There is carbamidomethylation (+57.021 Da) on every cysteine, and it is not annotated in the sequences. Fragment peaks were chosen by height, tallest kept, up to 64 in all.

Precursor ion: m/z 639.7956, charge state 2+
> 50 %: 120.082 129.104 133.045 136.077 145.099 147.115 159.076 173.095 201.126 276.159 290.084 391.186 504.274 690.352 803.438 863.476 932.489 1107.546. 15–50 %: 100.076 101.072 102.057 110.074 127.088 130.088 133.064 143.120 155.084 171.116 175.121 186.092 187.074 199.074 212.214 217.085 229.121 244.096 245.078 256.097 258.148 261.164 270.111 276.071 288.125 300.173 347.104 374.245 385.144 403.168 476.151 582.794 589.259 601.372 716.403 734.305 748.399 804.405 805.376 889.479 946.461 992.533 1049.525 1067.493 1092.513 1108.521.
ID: DACELWIDEK, 99%
Elemental formula: C55H83N13O20S; Precursor error: +13.2 ppm; Share of listed intensity explained: 39%; Cleavages seen: 8 of 9; Protein match: Spectrin beta chain, non-erythrocytic 1 (SPTBN1, Q01082); Residues: 859-868; Taxon: Homo sapiens; Neutral mass: 1277.577 Da; Peptide ends: one end was not made by the enzyme
Identified fragments: 102.057 E immonium; 129.104 y1-H2O; 130.088 y1-NH3; 133.045 C(cam) immonium; 147.115 y1; 159.076 a2; 187.074 b2; 258.148 y2-H2O; 276.159 y2; 347.104 b3; 391.186 y3; 403.168 int CEL; 476.151 b4; 504.274 y4; 690.352 y5; 803.438 y6; 932.489 y7; 1092.513 y8

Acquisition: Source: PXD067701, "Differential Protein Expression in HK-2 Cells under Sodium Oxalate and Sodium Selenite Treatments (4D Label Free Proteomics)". The sample under study is from Homo sapiens. Recorded for this sample: strain: HK-2; material: cells; treatment: sodium oxalate. Enzymatic digestion was performed using trypsin. Fragmentation was carried out by HCD, with Q Exactive as the instrument.